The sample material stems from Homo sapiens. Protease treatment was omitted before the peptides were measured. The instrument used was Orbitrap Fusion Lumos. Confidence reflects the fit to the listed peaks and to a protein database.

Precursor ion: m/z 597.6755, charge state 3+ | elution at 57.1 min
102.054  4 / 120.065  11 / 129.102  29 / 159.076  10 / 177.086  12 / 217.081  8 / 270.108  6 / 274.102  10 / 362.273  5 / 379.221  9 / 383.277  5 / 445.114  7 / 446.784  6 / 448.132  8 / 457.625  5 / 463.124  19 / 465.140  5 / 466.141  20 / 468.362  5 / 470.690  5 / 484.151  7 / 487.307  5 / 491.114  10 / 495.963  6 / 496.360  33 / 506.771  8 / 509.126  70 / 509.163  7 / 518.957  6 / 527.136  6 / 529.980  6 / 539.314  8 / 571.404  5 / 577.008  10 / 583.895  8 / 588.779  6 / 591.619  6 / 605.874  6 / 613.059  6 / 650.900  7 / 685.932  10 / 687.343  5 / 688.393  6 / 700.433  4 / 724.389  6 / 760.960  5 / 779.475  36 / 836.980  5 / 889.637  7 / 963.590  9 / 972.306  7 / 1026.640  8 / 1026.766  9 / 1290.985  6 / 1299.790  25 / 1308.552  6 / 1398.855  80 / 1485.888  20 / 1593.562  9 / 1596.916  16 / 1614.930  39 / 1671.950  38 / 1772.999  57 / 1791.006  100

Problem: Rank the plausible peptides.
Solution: RLLLPGELAKHAVSEGT
Reliability: very high, 99%

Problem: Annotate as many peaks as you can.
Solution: 102.054: y1-18, 120.065: y1, 159.076: y2-18, 177.086: y2, 274.102: internal-SEG, 383.277: b3, 446.784: b8^2, 468.362: a4, 496.360: b4, 506.771: y10^2, 605.874: b11-18^2, 779.475: b7, 963.590: b9, 1299.790: b12, 1398.855: b13, 1485.888: b14, 1596.916: b15-18, 1614.930: b15, 1671.950: b16, 1791.006: prec